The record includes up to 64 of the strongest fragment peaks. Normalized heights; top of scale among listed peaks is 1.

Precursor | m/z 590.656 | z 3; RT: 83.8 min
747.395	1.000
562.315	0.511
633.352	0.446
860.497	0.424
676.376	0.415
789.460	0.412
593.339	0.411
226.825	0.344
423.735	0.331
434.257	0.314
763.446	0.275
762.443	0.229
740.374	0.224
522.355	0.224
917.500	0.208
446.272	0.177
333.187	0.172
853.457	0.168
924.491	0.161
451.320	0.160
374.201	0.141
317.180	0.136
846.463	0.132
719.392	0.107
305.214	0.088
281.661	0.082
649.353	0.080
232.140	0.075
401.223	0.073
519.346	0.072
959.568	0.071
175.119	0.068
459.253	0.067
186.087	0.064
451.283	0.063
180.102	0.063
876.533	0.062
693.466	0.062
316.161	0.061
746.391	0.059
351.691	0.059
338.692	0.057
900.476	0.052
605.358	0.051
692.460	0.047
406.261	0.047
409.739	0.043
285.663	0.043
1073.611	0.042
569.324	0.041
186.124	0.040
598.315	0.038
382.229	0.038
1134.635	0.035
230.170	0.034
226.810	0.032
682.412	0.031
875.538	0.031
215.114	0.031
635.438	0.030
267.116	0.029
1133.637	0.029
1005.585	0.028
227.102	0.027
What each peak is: 747.395 -> b4 | 562.315 -> b2 | 633.352 -> b3 | 860.497 -> y8-CH4SO | 676.376 -> y6-CH4SO | 789.460 -> y7-CH4SO | 593.339 -> y5 | 434.257 -> b1 | 740.374 -> y6 | 917.500 -> b6 | 446.272 -> y4 | 333.187 -> y3 | 853.457 -> y7 | 924.491 -> y8 | 846.463 -> b5 | 305.214 -> intact tag | 232.140 -> y2 | 959.568 -> y9-CH4SO | 175.119 -> y1 | 186.087 -> internal-AN | 316.161 -> y3-NH3 | 900.476 -> b6-NH3 | 605.358 -> a3 | 406.261 -> a1 | 1073.611 -> y10-CH4SO | 569.324 -> precursor-CH4SO^3+ | 215.114 -> y2-NH3
Proposed sequence: (tmtpro)-EQANVALM(ox)FLTGR
P(correct): 0.99
Could also be: none
Modified residues: a TMTpro tag on the N-terminus and oxidation on M8; Molecular formula: C71[13C]7H129N19[15N]2O23S; Theoretical neutral mass: 1768.9466 Da; Share of listed intensity explained: 64%; Bond coverage: 12 of 12

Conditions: Protease for the digest: trypsin. Acquisition instrument: Orbitrap Fusion Lumos.